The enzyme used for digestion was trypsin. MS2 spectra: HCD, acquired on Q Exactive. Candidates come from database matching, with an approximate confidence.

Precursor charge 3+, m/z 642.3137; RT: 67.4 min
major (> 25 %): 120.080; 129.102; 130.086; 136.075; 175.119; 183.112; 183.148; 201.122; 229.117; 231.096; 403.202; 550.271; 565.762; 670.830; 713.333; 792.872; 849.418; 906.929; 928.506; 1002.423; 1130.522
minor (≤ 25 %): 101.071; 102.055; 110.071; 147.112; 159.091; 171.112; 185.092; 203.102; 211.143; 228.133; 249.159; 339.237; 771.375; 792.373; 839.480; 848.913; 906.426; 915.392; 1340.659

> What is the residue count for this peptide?
It contains 18 residues.

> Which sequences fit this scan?
IDLGGEPIKSSDYFGNGR
Chance of being right: 99%

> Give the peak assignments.
mz,ion
136.075,Y immonium
201.122,a2
229.117,b2
1002.423,y9
120.080,F immonium
183.148,int PI-CO
713.333,y6
670.830,y12^2+
792.872,y15^2+ M+1
1130.522,y10
175.119,y1
403.202,y4
565.762,y10^2+
550.271,y5
906.929,y17^2+ M+1
915.392,y8
211.143,int PI
792.373,y15^2+
1340.659,y12
102.055,E immonium
906.426,y17^2+
171.112,int LG
228.133,int LGG
339.237,int PIK
848.913,y16^2+

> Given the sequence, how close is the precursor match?
Calculated m/z: 642.3182; error: -6.9 ppm.

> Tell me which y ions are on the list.
y1, y4, y5, y6, y8, y9, y10, y12, y15, y16 and y17.

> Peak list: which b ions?
b2.